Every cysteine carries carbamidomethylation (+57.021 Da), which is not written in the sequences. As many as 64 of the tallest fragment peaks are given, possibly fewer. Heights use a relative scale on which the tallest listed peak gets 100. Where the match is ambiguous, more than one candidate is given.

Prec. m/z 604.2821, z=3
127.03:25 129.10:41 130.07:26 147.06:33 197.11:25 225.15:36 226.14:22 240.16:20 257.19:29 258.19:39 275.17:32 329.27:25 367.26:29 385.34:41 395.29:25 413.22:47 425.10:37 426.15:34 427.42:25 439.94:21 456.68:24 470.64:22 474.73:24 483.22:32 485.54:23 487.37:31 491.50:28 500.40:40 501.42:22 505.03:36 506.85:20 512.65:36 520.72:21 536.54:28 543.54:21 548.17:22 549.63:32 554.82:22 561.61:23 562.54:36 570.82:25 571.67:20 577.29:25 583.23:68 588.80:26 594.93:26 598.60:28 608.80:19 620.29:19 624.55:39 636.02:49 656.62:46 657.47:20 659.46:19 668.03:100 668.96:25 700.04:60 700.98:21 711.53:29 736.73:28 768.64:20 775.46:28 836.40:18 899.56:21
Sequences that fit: {"TSSHPEM(ox)LHGM(ox)APQQK": "probable"}
Modifications: oxidation on M7 and oxidation on M11
Elemental formula: C74H119N23O26S2
Calculated monoisotopic mass: 1809.8138 Da
Precursor mass error: +5.9 ppm
Intensity explained: 23%
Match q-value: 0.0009
Protein's organism: Homo sapiens
Measured neutral mass: 1809.824 Da
Order not shown by the fragments: S2-H4, P5-L8, G10-A12, P13-Q14
Identified fragments: y12^2 700.04, b4 413.22, b12^2 656.62, y1-H2O 129.10, y4 500.40, y1 147.06, y2 275.17, y2-H2O 257.19, precursor-H2O^3 598.60, y7 775.46, y15^3 570.82, y8^2 456.68, b8 899.56

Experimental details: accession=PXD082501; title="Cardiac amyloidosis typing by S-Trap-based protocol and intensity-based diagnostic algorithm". Organism(s): Homo sapiens. Experimental condition: material: endomyocardial biopsy, amyloid-rich microdissected area; clinical group: cardiac amyloidosis; extract: S-Trap tryptic digest. Protease used: trypsin. Fragmentation was carried out by HCD, with Orbitrap Fusion as the instrument. Fragment m/z values are accurate only to about 0.5.